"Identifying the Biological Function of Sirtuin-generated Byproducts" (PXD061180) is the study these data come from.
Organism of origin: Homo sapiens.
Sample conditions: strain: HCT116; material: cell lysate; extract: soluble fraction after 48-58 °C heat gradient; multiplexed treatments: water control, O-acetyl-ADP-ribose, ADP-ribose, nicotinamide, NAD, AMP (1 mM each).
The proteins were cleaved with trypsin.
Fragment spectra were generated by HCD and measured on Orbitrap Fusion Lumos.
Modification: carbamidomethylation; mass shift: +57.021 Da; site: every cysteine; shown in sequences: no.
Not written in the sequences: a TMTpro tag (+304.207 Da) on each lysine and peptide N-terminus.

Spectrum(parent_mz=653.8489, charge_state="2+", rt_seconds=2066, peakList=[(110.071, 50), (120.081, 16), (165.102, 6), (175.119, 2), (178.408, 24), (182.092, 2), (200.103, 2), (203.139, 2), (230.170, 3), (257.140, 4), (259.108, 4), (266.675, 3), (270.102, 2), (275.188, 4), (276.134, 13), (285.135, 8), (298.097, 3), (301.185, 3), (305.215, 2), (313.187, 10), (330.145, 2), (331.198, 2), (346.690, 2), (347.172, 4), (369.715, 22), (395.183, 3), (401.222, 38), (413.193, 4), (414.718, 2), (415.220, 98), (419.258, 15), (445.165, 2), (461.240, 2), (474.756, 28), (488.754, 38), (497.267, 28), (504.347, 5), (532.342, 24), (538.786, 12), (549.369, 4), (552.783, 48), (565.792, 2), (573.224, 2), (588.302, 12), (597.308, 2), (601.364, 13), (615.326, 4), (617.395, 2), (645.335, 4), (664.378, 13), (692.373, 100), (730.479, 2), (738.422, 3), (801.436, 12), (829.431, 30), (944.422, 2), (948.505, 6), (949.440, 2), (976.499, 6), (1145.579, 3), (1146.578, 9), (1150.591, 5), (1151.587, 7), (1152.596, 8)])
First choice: NLCHFQAL
Est. probability: 99%
Mass error: +0.6 ppm | Bonds covered: 7 of 7 | Source protein: Pyrroline-5-carboxylate reductase 3 (PYCR3, Q53H96) | Protein positions: 47-54 | Taxon: Homo sapiens | Specificity: one end was not made by the enzyme | Residues the ladder does not order: none
Assigned peaks:
110.071	H immonium
120.081	F immonium
200.103	internal QA
203.139	y2+
257.140	internal HF-CO
270.102	internal CH-CO
276.134	internal FQ
285.135	internal HF
298.097	internal CH
305.215	whole tag
313.187	y3-H2O+
331.198	y3+
347.172	internal FQA
413.193	internal HFQ
415.220	b4++
419.258	b1+
445.165	internal CHF
461.240	y4-NH3+
488.754	b5++
504.347	a2+
532.342	b2+
552.783	b6++
573.224	internal CHFQ
588.302	b7++
615.326	y5+
645.335	precursor-NH3++
664.378	a3+
692.373	b3+
801.436	a4+
829.431	b4+
948.505	a5+
976.499	b5+